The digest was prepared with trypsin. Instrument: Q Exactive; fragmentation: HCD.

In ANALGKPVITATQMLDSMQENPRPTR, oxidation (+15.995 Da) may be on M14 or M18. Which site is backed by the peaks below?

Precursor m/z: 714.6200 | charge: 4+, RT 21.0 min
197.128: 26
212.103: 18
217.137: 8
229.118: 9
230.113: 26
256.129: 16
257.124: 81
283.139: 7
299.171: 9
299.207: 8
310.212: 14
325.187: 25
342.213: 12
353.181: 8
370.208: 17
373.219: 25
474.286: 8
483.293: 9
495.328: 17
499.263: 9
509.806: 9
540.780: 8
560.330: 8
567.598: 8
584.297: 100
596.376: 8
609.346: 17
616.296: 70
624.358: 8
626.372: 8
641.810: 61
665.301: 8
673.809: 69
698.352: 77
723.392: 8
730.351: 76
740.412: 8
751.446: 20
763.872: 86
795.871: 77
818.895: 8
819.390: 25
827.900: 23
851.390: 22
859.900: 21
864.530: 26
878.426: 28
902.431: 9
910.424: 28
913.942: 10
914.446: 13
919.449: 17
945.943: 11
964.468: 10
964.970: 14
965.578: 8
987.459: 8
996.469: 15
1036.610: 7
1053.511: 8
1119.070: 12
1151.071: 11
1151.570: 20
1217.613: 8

The residue carrying it is M18: ANALGKPVITATQMLDSM(ox)QENPRPTR. Ion(s) y10^2 at 616.296, y11^2 at 673.809 and y12^2 at 730.351: match for M18, no match for M14.

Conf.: near certain
Fragment assignments: 197.128 = PV internal, 212.103 = NP internal, 229.118 = LD internal, 230.113 = TQ internal, 257.124 = b3, 299.171 = NAL internal, 299.207 = LGK internal, 310.212 = PVI internal, 342.213 = a4, 353.181 = b4-NH3, 370.208 = b4, 373.219 = y3, 474.286 = b10-H2O^2, 483.293 = b10^2, 499.263 = y8^2, 509.806 = b11-H2O^2, 560.330 = b12-H2O^2, 584.297 = y10-CH4SO^2, 609.346 = y5-NH3, 616.296 = y10^2, 624.358 = b13-H2O^2, 626.372 = y5, 641.810 = y11-CH4SO^2, 665.301 = y11-NH3^2, 673.809 = y11^2, 698.352 = y12-CH4SO^2, 723.392 = y6-NH3, 730.351 = y12^2, 740.412 = y6, 751.446 = b8, 763.872 = y13-CH4SO^2, 795.871 = y13^2, 827.900 = y14-CH4SO^2, 851.390 = y14-NH3^2, 859.900 = y14^2, 864.530 = b9, 878.426 = y15-CH4SO^2, 910.424 = y15^2, 913.942 = y16-CH4SO^2, 914.446 = y16-CH4SO^2 M+1, 945.943 = y16^2, 964.468 = y17-CH4SO^2, 964.970 = y17-CH4SO^2 M+1, 965.578 = b10, 987.459 = y17-H2O^2, 996.469 = y17^2, 1036.610 = b11, 1119.070 = y20-CH4SO^2, 1151.071 = y20^2, 1151.570 = y20^2 M+1